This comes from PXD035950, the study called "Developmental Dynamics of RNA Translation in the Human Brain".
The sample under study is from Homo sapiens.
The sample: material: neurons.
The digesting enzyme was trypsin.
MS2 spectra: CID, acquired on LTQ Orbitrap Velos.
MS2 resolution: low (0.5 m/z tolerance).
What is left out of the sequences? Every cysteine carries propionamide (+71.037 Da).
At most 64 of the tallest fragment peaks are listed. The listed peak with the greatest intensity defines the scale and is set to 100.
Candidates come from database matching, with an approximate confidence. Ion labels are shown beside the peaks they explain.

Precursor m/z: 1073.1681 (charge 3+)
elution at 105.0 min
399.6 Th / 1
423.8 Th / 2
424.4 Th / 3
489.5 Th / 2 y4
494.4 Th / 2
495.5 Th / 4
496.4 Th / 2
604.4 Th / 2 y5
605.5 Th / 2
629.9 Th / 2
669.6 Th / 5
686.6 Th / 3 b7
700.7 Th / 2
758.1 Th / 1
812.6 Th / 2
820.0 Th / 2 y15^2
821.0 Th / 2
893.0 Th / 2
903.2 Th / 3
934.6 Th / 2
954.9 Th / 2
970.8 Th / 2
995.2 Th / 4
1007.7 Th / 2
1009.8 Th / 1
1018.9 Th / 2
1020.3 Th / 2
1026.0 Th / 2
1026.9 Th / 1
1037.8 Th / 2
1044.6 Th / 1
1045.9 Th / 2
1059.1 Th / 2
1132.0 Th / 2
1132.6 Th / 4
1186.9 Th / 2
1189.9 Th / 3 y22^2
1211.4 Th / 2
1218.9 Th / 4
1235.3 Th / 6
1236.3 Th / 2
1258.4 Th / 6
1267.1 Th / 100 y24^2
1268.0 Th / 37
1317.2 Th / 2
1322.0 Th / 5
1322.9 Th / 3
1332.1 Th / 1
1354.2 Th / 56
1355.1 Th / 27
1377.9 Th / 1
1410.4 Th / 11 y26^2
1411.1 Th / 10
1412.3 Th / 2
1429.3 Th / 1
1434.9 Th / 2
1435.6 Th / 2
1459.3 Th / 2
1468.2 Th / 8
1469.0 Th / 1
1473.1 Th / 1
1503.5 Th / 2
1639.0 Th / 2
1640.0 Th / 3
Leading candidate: AAAANLCPGDVILAIDGFGTESM(+15.99)THADAQDR 90%
Monoisotopic mass: 3216.4816 Da; Mass error: +0.3 ppm; Share of listed intensity explained: 32%; Backbone bonds with an ion: 6 of 30; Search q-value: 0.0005; Taxon: Homo sapiens; Observed mass: 3216.482 Da